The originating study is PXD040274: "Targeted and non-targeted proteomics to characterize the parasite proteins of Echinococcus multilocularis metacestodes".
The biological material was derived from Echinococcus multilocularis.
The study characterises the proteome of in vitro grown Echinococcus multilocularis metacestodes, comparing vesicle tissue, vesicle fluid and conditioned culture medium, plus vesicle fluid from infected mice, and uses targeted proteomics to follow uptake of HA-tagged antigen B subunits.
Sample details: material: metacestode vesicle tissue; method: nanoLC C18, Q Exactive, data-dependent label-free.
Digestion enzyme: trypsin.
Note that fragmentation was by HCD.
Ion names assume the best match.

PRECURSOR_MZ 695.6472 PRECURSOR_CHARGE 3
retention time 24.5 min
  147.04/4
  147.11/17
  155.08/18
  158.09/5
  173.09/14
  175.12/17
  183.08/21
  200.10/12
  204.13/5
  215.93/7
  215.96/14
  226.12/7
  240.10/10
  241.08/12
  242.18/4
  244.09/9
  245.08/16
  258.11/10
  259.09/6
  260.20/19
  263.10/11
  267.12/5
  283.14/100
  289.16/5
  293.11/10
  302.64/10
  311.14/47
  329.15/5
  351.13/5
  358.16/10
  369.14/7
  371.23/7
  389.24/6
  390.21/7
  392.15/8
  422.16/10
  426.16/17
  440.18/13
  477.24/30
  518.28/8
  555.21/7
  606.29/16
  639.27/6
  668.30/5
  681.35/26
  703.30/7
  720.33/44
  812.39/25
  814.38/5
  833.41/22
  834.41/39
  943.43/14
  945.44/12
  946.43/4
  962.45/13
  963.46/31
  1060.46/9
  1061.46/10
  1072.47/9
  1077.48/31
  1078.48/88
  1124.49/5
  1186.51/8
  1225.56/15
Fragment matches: y1 at 147.11, y2 at 260.20, y3 at 389.24, y4 at 518.28, y5 at 681.35, y6 at 812.39, y7 at 943.43, y8 at 1072.47, y9 at 1186.51, y13++ at 814.38, b3 at 329.15, y2-H2O at 242.18, y3-H2O at 371.23, b2-H2O at 183.08, b3-H2O at 311.14, b4-H2O at 440.18, b6-H2O at 639.27, b10-H2O at 1124.49, a2 at 173.09, internal YEE at 422.16
Best match: EAQEQANKNEMMYEELK
Match confidence: confident
Next best: none found
Modified residues: none; Chemical formula: C86H137N23O33S2; Precursor mass error: +0.3 ppm; Explained intensity: 27%; Backbone bonds with an ion: 11 of 16; Observed mass: 2083.920 Da